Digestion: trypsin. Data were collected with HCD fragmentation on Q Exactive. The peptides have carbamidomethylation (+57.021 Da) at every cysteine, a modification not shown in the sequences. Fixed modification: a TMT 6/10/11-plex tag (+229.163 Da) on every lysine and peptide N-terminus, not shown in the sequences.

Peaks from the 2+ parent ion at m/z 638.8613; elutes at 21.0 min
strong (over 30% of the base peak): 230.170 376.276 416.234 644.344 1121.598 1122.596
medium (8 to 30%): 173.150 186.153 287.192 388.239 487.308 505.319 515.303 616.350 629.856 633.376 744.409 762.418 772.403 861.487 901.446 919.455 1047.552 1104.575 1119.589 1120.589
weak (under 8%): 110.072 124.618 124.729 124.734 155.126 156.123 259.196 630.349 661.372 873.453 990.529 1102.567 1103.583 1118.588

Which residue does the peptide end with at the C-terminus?
Lysine, written K.

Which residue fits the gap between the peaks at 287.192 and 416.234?
That is a gap of 129.042, so it matches glutamate (E) (residue mass 129.043).

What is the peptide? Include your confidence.
GEVEQEK [firm, 99%]

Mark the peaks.
whole tag 230.170 | b2 416.234 | y1 376.276 | b4 644.344 | b5 772.403 | y3 633.376 | b6 901.446 | b3 515.303 | y4 762.418 | y2 505.319 | y3-NH3 616.350 | y5 861.487 | a2 388.239 | a3 487.308 | precursor-H2O++ 629.856 | b1 287.192 | y4-H2O 744.409 | a6 873.453 | precursor-NH3++ 630.349 | y6 990.529 | a1 259.196

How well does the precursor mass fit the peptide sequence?
Calc. m/z 638.8611, error +0.3 ppm.

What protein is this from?
Plasma membrane calcium-transporting ATPase 4 (Atp2b4, Q64542), residues 736 to 742; number of other genes with the same peptide: 1.

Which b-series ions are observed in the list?
b1, b2, b3, b4, b5 and b6.

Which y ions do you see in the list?
y1, y2, y3, y4, y5 and y6.